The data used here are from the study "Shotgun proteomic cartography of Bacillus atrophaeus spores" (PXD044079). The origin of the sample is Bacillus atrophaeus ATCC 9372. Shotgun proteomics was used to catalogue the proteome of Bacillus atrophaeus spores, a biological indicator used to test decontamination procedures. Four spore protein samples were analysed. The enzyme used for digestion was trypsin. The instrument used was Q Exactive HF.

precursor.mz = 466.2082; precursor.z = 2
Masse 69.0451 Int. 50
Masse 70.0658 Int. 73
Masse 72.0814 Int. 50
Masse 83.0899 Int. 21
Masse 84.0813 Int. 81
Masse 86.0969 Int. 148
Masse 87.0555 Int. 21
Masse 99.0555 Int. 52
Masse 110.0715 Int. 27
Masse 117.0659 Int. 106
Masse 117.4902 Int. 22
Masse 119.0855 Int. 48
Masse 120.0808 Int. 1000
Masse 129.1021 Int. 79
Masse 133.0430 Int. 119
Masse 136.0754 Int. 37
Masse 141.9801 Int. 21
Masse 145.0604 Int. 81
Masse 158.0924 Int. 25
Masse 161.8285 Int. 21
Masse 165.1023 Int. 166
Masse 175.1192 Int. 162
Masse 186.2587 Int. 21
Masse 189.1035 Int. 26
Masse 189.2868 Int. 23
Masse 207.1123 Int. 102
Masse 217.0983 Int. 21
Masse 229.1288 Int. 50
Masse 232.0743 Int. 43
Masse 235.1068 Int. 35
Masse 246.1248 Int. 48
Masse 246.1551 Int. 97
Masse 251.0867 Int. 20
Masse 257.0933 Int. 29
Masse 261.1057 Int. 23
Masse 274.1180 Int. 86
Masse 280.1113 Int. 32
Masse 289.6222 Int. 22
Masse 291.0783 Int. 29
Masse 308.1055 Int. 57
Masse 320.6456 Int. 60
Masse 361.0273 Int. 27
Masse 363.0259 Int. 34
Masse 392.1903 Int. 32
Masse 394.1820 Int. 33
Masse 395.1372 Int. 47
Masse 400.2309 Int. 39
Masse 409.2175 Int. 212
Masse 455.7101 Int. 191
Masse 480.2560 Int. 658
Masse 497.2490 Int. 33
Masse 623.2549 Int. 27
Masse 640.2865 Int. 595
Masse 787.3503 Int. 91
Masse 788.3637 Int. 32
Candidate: GSFC(cam)AYAR
Confidence: confident
Mods: carbamidomethylation on C4; Calculated mass: 930.4018 Da; Cleavages seen: 6 of 7; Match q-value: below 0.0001; From protein: Amino acid transporter (BATR1942_20195, A0ABN3ZFV7); Protein positions: 75-82; Measured neutral mass: 930.402 Da; Order not shown by the fragments: G1-S2
What each peak is:
175.1192 → y1
246.1551 → y2
409.2175 → y3
480.2560 → y4
640.2865 → y5
320.6456 → y5²⁺
787.3503 → y6
394.1820 → y6²⁺
145.0604 → b2
158.0924 → y1-NH3
229.1288 → y2-NH3
392.1903 → y3-NH3
623.2549 → y5-NH3
274.1180 → b3-H2O
117.0659 → a2
207.1123 → int SF-CO
217.0983 → int SF-H2O
232.0743 → int C(cam)A
235.1068 → int SF
280.1113 → int FC(cam)-CO
308.1055 → int FC(cam)
395.1372 → int SFC(cam)
120.0808 → imm F
133.0430 → imm C(cam)
136.0754 → imm Y